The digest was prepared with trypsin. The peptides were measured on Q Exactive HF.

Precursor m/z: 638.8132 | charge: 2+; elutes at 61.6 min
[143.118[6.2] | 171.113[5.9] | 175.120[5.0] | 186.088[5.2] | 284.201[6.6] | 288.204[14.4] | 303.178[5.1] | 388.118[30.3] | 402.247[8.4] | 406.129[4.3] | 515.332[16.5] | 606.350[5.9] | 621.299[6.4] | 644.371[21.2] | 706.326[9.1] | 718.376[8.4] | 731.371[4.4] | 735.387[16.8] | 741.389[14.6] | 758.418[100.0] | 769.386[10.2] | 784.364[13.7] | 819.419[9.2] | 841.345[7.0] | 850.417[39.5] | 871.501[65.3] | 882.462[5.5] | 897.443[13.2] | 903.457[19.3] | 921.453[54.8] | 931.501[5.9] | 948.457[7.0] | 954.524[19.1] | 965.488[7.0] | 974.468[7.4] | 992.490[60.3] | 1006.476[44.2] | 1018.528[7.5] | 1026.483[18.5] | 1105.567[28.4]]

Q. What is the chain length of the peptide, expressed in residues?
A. Peptide length = 10 residues.

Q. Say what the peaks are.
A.
  758.418 y6
  871.501 y7
  388.118 b3-H2O
  644.371 y5
  515.332 y4
  741.389 y6-NH3
  402.247 y3
  303.178 y2
  175.120 y1
  406.129 b3

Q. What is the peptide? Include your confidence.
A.
1) EEM[Oxidation]INELVQR | 99%
Another precursor seems to contribute: GILAADESTGTIK (2+, m/z 638.35): b2 171.113, y6 606.350, y7 735.387, y8 850.417, y9 921.453, y10 992.490